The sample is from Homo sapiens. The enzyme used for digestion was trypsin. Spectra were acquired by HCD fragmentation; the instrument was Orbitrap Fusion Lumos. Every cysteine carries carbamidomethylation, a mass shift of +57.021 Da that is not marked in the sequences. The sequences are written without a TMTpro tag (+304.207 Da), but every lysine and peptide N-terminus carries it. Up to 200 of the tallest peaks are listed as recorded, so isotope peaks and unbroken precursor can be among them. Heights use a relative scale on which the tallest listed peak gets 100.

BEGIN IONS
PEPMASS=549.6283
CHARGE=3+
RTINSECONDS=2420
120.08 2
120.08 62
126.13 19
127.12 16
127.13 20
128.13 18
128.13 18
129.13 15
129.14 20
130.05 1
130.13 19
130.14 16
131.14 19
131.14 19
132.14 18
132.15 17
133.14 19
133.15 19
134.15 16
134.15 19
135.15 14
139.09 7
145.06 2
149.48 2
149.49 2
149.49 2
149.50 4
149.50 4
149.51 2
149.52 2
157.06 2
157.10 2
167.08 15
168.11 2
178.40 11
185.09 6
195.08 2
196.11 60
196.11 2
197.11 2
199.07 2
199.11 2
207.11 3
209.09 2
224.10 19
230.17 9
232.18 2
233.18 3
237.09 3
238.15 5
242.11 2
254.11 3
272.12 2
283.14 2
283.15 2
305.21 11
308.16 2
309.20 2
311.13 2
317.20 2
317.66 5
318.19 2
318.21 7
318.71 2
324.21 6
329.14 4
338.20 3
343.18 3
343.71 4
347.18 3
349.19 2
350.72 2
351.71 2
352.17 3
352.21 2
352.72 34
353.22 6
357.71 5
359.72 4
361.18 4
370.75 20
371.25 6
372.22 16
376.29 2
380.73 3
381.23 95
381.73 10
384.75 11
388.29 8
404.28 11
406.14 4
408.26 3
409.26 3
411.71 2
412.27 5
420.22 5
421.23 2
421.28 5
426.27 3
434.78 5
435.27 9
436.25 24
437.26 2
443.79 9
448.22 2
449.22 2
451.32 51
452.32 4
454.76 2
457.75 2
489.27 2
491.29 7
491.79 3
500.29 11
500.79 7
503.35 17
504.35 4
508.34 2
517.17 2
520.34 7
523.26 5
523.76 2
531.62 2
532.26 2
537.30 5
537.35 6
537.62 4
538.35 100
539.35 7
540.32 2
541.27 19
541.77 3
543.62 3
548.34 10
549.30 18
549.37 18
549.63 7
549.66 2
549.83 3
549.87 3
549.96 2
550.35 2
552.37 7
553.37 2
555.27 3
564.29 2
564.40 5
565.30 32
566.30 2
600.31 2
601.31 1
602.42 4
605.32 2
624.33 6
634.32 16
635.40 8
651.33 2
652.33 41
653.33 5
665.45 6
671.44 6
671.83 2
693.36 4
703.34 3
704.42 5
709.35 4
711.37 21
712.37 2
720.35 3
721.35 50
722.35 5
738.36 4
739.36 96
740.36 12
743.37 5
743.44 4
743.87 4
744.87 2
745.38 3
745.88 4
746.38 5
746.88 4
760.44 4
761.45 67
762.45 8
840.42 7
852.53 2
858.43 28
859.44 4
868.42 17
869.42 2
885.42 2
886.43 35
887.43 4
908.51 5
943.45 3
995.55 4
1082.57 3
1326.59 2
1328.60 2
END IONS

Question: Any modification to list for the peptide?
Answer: Yes. The peptide carries the following: dehydration on S7.

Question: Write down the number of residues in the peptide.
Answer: The peptide is 10 residues long.

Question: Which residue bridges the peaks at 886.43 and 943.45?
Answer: Observed 57.02, residue mass 57.02, matched to glycine (G).

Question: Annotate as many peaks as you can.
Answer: 538.35 (y2), 739.36 (b4), 381.23 (y5 2+), 761.45 (y5), 120.08 (imm F), 451.32 (y1), 721.35 (b4-H2O), 652.33 (b3), 886.43 (b5), 352.72 (y4 2+), 565.30 (b2), 858.43 (a5), 436.25 (b1), 711.37 (a4), 129.14 (reporter ion), 127.13 (reporter ion), 134.15 (reporter ion), 130.13 (reporter ion), 131.14 (reporter ion), 126.13 (reporter ion), 133.15 (reporter ion), 133.14 (reporter ion), 224.10 (internal-GS[Dehydrated]P), 131.14 (reporter ion), 132.14 (reporter ion), 128.13 (reporter ion), 128.13 (reporter ion), 868.42 (b5-H2O), 132.15 (reporter ion), 130.14 (reporter ion), 372.22 (y5-H2O 2+), 634.32 (b3-H2O), 127.12 (reporter ion), 134.15 (reporter ion), 129.13 (reporter ion), 167.08 (internal-S[Dehydrated]P), 135.15 (reporter ion), 740.36 (b4 M+1), 305.21 (intact tag), 381.73 (y5 2+ M+1), 762.45 (y5 M+1), 635.40 (y3), 139.09 (internal-S[Dehydrated]P-CO), 549.63 (precursor 3+), 520.34 (y2-H2O), 539.35 (y2 M+1), 318.21 (y3 2+), 353.22 (y4 2+ M+1), 624.33 (a3), 185.09 (internal-PS), 704.42 (y4), 653.33 (b3 M+1), 908.51 (y6), 537.30 (a2), 722.35 (b4-H2O M+1), 743.44 (y5-H2O), 452.32 (y1 M+1), 887.43 (b5 M+1), 343.71 (y4-H2O 2+), 995.55 (y7), 859.44 (a5 M+1), 543.62 (precursor-H2O 3+), 408.26 (a1), 1082.57 (y8), 943.45 (b6), 254.11 (internal-S[Dehydrated]PS), 566.30 (b2 M+1), 311.13 (internal-GS[Dehydrated]PS), 712.37 (a4 M+1), 437.26 (b1 M+1), 454.76 (y6 2+), 869.42 (b5-H2O M+1), 489.27 (y7-H2O 2+), 157.10 (internal-PS-CO), 318.71 (y3 2+ M+1), 309.20 (y3-H2O 2+)

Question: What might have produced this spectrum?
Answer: MESSFGS[Dehydrated]PSK (confidence 0.90)

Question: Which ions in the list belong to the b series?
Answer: b1, b2, b3, b4, b5 and b6.

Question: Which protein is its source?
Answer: Activating transcription factor 7-interacting protein 1 (ATF7IP, Q6VMQ6), residues 471 to 480.